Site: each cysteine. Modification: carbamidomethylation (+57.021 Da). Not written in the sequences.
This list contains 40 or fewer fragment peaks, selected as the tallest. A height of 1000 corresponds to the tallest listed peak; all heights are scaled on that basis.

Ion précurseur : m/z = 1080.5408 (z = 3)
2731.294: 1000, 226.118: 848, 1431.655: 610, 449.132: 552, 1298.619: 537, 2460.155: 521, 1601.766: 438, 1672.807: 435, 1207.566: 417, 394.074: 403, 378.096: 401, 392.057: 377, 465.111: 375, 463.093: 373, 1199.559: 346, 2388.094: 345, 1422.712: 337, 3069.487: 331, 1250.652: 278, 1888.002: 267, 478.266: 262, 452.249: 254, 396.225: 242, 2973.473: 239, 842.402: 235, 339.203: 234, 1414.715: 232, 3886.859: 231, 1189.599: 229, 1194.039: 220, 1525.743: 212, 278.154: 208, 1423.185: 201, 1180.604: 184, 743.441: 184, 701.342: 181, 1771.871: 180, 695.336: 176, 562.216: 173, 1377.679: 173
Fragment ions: 2731.294 is y25; 1298.619 is y11; 2460.155 is y22; 1601.766 is b16; 1199.559 is y10; 3069.487 is y28; 452.249 is y4; 396.225 is b4; 842.402 is y7; 339.203 is int. LPQ; 1525.743 is y13; 695.336 is y6
Shortlist:
1. GLPQLGTLGAGNHYAEIQVVDEIFNEYAAK and a sodium ion in place of a proton (+21.982 Da), position not fixed by the fragments [40%]
2. something else [60%]

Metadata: Taxon: Rattus norvegicus. Experimental condition: material: bone marrow mesenchymal stem cells (lysate); pull-down: anti-IPO7 antibody; extract: immunoprecipitate. The protease used was trypsin. Spectrometer: Q Exactive. These are deconvoluted peaks, so an ion of higher charge, the precursor included, can appear at its 1+ m/z.